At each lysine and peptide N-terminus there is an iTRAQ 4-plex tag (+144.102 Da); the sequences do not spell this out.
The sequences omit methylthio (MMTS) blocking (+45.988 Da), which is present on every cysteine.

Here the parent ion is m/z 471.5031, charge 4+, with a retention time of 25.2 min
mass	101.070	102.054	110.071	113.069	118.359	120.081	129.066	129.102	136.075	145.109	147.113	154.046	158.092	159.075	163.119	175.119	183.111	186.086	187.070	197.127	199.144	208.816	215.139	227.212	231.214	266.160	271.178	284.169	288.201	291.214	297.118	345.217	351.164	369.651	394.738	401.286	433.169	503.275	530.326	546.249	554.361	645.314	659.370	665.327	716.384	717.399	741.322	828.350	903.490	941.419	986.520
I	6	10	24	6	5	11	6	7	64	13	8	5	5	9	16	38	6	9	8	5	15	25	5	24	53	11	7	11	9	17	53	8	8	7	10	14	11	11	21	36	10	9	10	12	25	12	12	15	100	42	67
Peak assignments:
| m/z | ion |
|---|---|
| 175.119 | y1 +R |
| 288.201 | y2 +L |
| 401.286 | y3 +L |
| 530.326 | y4 +E |
| 659.370 | y5 +E |
| 716.384 | y6 +G |
| 665.327 | y11(2+) |
| 554.361 | b2 +KH |
| 394.738 | b4(2+) +YA |
| 903.490 | b5 +D |
| 158.092 | y1-17 |
| 271.178 | y2-17 |
| 986.520 | b6-18 |
| 159.075 | int(AD-28) |
| 187.070 | int(AD) |
| 102.054 | immonium E |
| 110.071 | immonium H |
| 136.075 | immonium Y |
| 145.109 | whole tag |
Rank 1: KHYADTYGEELLR (99%)
Chemical formula: C79[13C]6H131N21[15N]2O25; Calculated mass: 1881.9828 Da; Precursor mass error: +0.2 ppm; Order not shown by the fragments: K1-H2, Y3-A4, T6-Y7

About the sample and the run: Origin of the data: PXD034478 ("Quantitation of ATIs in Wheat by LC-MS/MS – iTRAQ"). The study covers Triticum aestivum and Triticum turgidum subsp. durum. Amylase/trypsin inhibitors (ATIs) were silenced in common wheat (Bobwhite, by RNAi) and durum wheat (Svevo, by CRISPR-Cas9 editing), and controls and silenced lines were compared by several LC-MS/MS quantitation approaches. In this iTRAQ dataset each durum or common wheat repetition combined the control cultivar (two channels) and one silenced line (two channels) in a 4-plex, fractionated into 12 high-pH fractions. Sample conditions: material: wholemeal flour (grain); extract: total extractable protein (50% 1-propanol, Tris-HCl, DTT), tryptic peptides; itraq mix: control cultivar (114, 116) and ATI-silenced line (115, 117). The proteins underwent trypsin digestion. Instrument = Q Exactive HF.